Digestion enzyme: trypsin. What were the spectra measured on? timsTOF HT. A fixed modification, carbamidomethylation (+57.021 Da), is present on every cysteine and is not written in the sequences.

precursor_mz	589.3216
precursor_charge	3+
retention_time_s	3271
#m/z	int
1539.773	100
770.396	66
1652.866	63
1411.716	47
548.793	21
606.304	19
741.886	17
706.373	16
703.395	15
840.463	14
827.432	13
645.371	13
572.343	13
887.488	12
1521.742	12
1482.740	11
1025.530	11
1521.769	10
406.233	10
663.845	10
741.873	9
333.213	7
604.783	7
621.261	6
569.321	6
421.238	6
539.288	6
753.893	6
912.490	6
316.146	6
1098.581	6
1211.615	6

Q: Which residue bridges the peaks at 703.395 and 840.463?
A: The step is 137.068; histidine (H) has residue mass 137.059 and matches it.

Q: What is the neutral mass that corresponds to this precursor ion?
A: Subtract 1.00728 from the m/z and multiply the result by 3: 1764.943 Da.

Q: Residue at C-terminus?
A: Lysine (K)

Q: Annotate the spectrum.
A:
333.213,y(3)
548.793,y(10)(2+)
606.304,y(11)(2+)
703.395,y(6)
706.373,y(13)(2+)
741.886,y(14)(2+)
770.396,y(15)(2+)
840.463,y(7)
1025.530,y(9)
1211.615,y(11)
1411.716,y(13)
1482.740,y(14)
1521.769,y(15)-H2O
1539.773,y(15)
1652.866,y(16)

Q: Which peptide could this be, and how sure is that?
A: {"ILGASIDANAHEQLVSK": "99%"}

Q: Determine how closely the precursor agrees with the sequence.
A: The theoretical m/z is 589.3196, which gives an error of +3.4 ppm.

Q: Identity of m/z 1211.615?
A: Assignment for m/z 1211.615: y(11), i.e. the last 11 residues (DANAHEQLVSK), charge 1+.

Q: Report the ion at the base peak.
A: That peak, m/z 1539.773, is y(15): the last 15 residues (GASIDANAHEQLVSK), charge 1+.

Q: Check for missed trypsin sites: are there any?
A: Missed cleavages: none.